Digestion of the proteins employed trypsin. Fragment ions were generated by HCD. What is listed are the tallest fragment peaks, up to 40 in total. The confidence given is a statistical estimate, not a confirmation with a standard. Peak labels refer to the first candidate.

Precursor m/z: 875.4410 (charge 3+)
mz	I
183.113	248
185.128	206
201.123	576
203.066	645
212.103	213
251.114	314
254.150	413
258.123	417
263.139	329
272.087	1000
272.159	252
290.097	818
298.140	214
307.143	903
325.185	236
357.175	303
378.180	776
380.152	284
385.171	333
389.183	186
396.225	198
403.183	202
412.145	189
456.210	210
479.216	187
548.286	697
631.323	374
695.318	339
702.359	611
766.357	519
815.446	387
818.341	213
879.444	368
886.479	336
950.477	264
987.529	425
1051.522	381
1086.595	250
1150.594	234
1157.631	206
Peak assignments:
- 307.143: y2 +C[+57.0215]K
- 378.180: y3 +A
- 548.286: y5 +GL
- 695.318: y6 +M[+15.9949]
- 766.357: y7 +A
- 879.444: y8 +L
- 950.477: y9 +A
- 1051.522: y10 +T
- 1150.594: y11 +V
- 203.066: b2 +SD
- 290.097: b3 +S
- 403.183: b4 +L
- 631.323: y6-CH4SO
- 702.359: y7-CH4SO
- 815.446: y8-CH4SO
- 886.479: y9-CH4SO
- 987.529: y10-CH4SO
- 1086.595: y11-CH4SO
- 1157.631: y12-CH4SO
- 272.087: b3-H2O
- 385.171: b4-H2O
- 456.210: b5-H2O
- 183.113: int. SL-H2O
- 185.128: int. LA
- 201.123: int. SL
- 254.150: int. SLA-H2O
- 258.123: int. AW
- 272.159: int. SLA
- 389.183: int. LAM[+15.9949]G
Best match: SDSLASAGATSVVAWAVTALAM[+15.9949]GLAC[+57.0215]K
Confidence: 90%
Modified residues: oxidation on M22 and carbamidomethylation on C26
Elemental formula: C112H186N30O38S2
Theoretical neutral mass: 2623.2986 Da
Mass error: +1.0 ppm
Bond coverage: 12 of 26
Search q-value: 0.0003